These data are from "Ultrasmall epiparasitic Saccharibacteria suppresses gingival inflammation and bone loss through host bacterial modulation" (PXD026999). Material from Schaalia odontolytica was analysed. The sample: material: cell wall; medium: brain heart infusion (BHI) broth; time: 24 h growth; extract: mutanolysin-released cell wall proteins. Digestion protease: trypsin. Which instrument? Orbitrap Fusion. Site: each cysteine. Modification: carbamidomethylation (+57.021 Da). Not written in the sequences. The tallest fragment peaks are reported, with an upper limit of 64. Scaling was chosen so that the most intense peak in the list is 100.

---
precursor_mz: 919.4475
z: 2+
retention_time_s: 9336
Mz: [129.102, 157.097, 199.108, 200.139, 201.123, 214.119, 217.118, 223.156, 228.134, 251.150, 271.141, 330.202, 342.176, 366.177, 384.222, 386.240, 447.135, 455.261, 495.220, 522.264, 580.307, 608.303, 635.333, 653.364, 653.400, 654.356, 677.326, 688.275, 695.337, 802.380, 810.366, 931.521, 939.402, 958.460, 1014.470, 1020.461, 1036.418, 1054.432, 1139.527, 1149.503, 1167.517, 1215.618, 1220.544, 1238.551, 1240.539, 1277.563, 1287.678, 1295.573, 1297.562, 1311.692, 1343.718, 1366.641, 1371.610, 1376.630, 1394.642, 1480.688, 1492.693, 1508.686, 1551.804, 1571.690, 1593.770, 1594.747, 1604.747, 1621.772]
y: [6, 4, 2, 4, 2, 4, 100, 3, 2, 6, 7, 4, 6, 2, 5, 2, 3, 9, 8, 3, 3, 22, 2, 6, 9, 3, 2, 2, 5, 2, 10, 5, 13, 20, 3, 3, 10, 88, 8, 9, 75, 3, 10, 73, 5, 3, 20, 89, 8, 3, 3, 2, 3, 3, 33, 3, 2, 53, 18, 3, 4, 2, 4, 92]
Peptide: HLDEISDEDIAGVNIPT
Probability correct: 0.99
Modified residues: none
Molecular formula: C78H124N20O31
Monoisotopic mass: 1836.8741 Da
Share of listed intensity explained: 86%
Bonds covered: 14 of 16
Precursor neutral mass: 1836.880 Da
Cleavage: one end was not made by the enzyme
Residues whose order the peaks leave open: H1-L2, P16-T17
Ions assigned:
internal-GV-CO	129.102
internal-GV	157.097
y2-H2O	199.108
internal-NI-CO	200.139
internal-IS	201.123
internal-VN	214.119
y2	217.118
a2	223.156
internal-NI	228.134
b2	251.150
internal-GVN	271.141
y3	330.202
internal-AGVN	342.176
b3	366.177
internal-GVNI	384.222
internal-SDED	447.135
b4	495.220
a5	580.307
b5	608.303
y7-H2O	653.364
b6-H2O	677.326
b6	695.337
b15-H2O²⁺	802.380
b7	810.366
b8	939.402
b9-H2O	1036.418
b9	1054.432
a10	1139.527
b10-H2O	1149.503
b10	1167.517
b11-H2O	1220.544
b11	1238.551
b12-H2O	1277.563
b12	1295.573
a13	1366.641
b13-H2O	1376.630
b13	1394.642
a14	1480.688
b14	1508.686
a15	1593.770
b15-NH3	1604.747
b15	1621.772